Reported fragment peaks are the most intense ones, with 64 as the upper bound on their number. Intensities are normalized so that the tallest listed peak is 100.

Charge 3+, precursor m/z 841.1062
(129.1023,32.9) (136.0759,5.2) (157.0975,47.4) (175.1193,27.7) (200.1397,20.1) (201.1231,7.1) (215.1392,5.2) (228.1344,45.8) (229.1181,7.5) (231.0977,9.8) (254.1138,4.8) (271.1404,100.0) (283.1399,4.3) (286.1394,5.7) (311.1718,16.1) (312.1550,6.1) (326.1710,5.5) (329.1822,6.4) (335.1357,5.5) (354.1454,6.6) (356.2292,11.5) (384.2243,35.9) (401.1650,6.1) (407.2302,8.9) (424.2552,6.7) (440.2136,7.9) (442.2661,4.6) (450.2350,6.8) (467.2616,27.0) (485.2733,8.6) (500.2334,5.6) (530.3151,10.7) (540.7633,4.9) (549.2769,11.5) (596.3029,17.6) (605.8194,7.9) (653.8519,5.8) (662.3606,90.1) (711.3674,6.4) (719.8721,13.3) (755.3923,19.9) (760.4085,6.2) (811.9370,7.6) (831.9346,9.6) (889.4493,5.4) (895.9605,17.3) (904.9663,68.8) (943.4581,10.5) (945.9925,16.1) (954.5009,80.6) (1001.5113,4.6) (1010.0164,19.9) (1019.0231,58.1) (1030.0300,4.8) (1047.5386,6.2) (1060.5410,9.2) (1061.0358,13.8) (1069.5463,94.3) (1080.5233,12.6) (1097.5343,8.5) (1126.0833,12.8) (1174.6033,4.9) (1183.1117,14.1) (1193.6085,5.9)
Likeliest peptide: [Carbamyl]-LNLTEVEGLADLIHAETEAQRR, probability 0.99
Mods: carbamylation on the N-terminus | Elemental formula: C106H177N33O38 | Error: +1.4 ppm | Cleavages seen: 16 of 21 | Protein: 5-taurinomethyluridine-[tRNA] synthase subunit GTPB3, mitochondrial (GTPBP3, Q969Y2) | Position in protein: 153-174
Peaks accounted for: 175.1193: y1 +R; 530.3151: y4 +AQR; 760.4085: y6 +TE; 889.4493: y7 +E; 549.2769: y9^2 +HA; 605.8194: y10^2 +I; 662.3606: y11^2 +L; 719.8721: y12^2 +D; 755.3923: y13^2 +A; 811.9370: y14^2 +L; 904.9663: y16^2 +EG; 954.5009: y17^2 +V; 1019.0231: y18^2 +E; 1069.5463: y19^2 +T; 1126.0833: y20^2 +L; 1183.1117: y21^2 +N; 157.0975: b1 +[Carbamyl]-L; 271.1404: b2 +N; 384.2243: b3 +L; 485.2733: b4 +T; 943.4581: y8-NH3; 1080.5233: y9-NH3; 540.7633: y9-NH3^2; 1193.6085: y10-NH3; 653.8519: y11-NH3^2; 711.3674: y12-NH3^2; 831.9346: y15-NH3^2; 895.9605: y16-H2O^2; 945.9925: y17-NH3^2; 1010.0164: y18-H2O^2; 1060.5410: y19-H2O^2; 1061.0358: y19-NH3^2; 1174.6033: y21-NH3^2; 254.1138: b2-NH3; 467.2616: b4-H2O; 596.3029: b5-H2O; 129.1023: a1; 356.2292: a3; 200.1397: int. NL-CO; 201.1231: int. EV-CO; 215.1392: int. LT; 228.1344: int. NL; 229.1181: int. EV; 231.0977: int. TE; 286.1394: int. VEG; 311.1718: int. NLT-H2O; 329.1822: int. NLT

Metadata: The sample analysed here came from Homo sapiens. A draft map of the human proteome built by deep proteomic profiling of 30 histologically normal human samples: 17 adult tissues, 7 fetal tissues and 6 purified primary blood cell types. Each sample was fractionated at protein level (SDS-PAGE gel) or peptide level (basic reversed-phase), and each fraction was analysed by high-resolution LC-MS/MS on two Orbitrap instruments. Sample details: clinical group: histologically normal; time: adult; material: CD4+ T cells; extract: basic reversed-phase peptide fractionation; method: basic reversed-phase fractionation, LTQ Orbitrap Elite; fraction: 22. The peptides result from digestion with trypsin. Fragmentation type: HCD.